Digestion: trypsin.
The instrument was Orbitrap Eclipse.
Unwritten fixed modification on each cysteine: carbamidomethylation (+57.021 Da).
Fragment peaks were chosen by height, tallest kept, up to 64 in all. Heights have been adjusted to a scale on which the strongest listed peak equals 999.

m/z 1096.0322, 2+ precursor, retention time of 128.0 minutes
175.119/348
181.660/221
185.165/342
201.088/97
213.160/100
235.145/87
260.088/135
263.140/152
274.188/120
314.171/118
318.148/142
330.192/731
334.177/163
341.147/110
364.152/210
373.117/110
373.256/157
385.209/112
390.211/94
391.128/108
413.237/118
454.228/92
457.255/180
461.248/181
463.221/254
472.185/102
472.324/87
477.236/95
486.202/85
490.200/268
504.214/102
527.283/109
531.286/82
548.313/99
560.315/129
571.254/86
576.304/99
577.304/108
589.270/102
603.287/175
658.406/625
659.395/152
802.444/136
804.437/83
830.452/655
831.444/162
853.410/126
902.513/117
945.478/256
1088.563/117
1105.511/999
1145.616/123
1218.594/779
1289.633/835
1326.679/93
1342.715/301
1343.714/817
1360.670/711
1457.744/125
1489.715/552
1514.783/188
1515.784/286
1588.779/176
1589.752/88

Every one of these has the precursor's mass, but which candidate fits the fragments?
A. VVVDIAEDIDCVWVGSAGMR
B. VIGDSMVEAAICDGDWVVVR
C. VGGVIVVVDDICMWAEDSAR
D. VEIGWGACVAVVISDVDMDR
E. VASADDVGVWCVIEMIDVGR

B = VIGDSMVEAAICDGDWVVVR. Ion types: b and y; matched: 2 for A, 16 for B, 1 for C, 1 for D and 1 for E.

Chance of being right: 0.99
Peak identities:
y(1)	175.119
y(2)	274.188
y(3)	373.256
y(4)	472.324
y(5)	658.406
y(7)	830.452
y(8)	945.478
y(9)	1105.511
y(10)	1218.594
y(11)	1289.633
y(12)	1360.670
y(13)	1489.715
y(14)	1588.779
b(2)	213.160
b(4)	385.209
b(6)	603.287
b(5)-H2O	454.228
a(2)	185.165
EA internal	201.088
GDS internal	260.088
SMV internal	318.148
GDSM internal	391.128
Probably mixed in: VYAEIVGNPTGWVEIVASQR (2+, m/z 1094.58): b(2) 263.140, b(3) 334.177, y(3) 390.211, y(4) 461.248, b(4) 463.221, y(5) 560.315, b(5) 576.304, y(7) 802.444, y(12) 1342.715